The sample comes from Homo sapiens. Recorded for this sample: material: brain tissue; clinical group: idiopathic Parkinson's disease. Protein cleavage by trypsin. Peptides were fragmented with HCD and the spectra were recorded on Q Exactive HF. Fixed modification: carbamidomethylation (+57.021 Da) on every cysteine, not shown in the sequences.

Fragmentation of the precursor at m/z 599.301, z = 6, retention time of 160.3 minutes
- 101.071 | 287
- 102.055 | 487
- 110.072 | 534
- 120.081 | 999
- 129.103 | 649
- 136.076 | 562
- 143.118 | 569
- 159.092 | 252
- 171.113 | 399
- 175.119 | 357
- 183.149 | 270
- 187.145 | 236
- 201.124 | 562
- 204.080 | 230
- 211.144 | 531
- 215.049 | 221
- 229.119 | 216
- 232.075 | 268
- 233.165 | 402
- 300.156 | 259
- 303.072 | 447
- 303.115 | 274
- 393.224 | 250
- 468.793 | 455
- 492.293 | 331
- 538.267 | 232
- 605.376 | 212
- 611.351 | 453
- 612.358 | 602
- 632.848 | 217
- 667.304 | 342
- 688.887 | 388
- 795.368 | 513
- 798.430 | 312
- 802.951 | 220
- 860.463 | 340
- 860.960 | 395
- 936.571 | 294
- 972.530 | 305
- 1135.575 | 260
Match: ACVVHGSDLKDMTSEQLDDILKYHTEIVFAR
Conf.: high
Molecular formula: C156H248N42O51S2 | Calculated monoisotopic mass: 3589.7545 Da | Bonds covered: 10 of 30 | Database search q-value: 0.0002 | Species: Homo sapiens | Measured neutral mass: 3589.762 Da | Residues whose order the peaks leave open: A1-C2, V3-L17, D19-I20, L21-K22, H24-E26, F29-A30
Interpreted peaks: 120.081: imm F; 136.076: imm Y; 110.072: imm H; 102.055: imm E; 860.960: y14(2+) isotope; 688.887: y11(2+); 175.119: y1; 860.463: y14(2+); 492.293: y4; 972.530: y8; 101.071: imm Q; 232.075: b2; 1135.575: y9; 393.224: y3; 204.080: a2; 802.951: y13(2+); 605.376: y5
Likely also present: AVEVAWETLQEEFSR [z=3] - 171.113: b2; 300.156: b3; 538.267: y4; 667.304: y5; 795.368: y6